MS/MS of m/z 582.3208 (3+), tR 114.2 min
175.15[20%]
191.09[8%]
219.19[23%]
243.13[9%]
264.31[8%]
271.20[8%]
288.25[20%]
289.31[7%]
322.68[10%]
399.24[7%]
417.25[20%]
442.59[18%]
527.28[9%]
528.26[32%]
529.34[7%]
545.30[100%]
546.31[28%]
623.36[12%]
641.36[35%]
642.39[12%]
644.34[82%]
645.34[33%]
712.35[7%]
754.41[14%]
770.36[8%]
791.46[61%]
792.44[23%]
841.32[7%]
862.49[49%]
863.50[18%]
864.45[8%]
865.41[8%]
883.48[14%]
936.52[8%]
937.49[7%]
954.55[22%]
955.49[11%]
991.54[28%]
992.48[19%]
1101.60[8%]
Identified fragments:
175.15 y1
271.20 y2-NH3
288.25 y2
322.68 y5++
417.25 y3
442.59 b7++
527.28 y4-H2O
528.26 b4
529.34 b4 iso1
545.30 y4
546.31 y4 iso1
623.36 b5-H2O
641.36 b5
642.39 b5 iso1
644.34 y5
645.34 y5 iso1
754.41 b6
791.46 y6
792.44 y6 iso1
862.49 y7
863.50 y7 iso1
865.41 b7-H2O
883.48 b7
936.52 b8-H2O
954.55 b8
955.49 b8 iso1
991.54 y8
992.48 y8 iso1
1101.60 b9
Best hit: (ac)-VKEEIIEAFVQELR - 85%
Elemental formula: C79H129N19O25; Bonds covered: 10 of 13; Species: Homo sapiens

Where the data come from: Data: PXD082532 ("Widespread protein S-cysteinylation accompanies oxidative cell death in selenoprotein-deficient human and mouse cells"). The study covers Homo sapiens and Mus musculus. The sample: extract: in-gel tryptic digest. Digestion: trypsin. The peptide ions were fragmented by HCD; the mass spectrometer was Orbitrap Fusion Lumos. Fragment tolerance: 0.5 m/z.